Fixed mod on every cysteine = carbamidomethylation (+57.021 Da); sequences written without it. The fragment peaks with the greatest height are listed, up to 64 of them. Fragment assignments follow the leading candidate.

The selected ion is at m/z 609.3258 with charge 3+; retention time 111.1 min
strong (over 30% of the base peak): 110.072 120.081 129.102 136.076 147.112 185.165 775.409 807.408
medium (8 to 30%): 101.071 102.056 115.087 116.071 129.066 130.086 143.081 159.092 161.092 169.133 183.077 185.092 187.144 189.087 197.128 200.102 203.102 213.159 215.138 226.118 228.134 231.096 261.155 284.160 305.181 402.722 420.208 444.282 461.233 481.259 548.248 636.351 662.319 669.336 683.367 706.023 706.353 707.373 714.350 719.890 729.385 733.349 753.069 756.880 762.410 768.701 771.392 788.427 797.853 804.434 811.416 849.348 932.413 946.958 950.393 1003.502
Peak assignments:
| m/z | ion |
|---|---|
| 147.11 | y1 |
| 261.16 | y2 |
| 461.23 | y4 |
| 756.88 | y12 2+ |
| 807.41 | y13 2+ |
| 213.16 | b2 |
| 707.37 | b6 |
| 683.37 | b11 2+ |
| 129.10 | y1-H2O |
| 130.09 | y1-NH3 |
| 775.41 | y13-CH4SO 2+ |
| 185.17 | a2 |
| 101.07 | imm Q |
| 102.06 | imm E |
| 120.08 | imm F |
Proposed peptides:
* VITM(ox)FVQRQVFAENK (prob. 90%)
Modified residues: oxidation on M4; Formula: C82H132N22O23S; Matched intensity: 39%; Bonds covered: 6 of 14; Source protein: X-ray repair cross-complementing protein 5 (XRCC5, P13010); Organism: Homo sapiens; Order not fixed by the main ion series: V1-I2, M4-V6, Q7-F11, A12-E13

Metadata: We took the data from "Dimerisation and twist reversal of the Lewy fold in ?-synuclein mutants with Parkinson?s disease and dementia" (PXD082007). The biological material was derived from Homo sapiens. Sample details: material: brain; extract: sarkosyl-insoluble fraction; clinical group: Parkinson's disease; method: label-free LC-MS/MS, Q Exactive Plus. The peptides result from digestion with trypsin. Spectra were acquired by HCD fragmentation.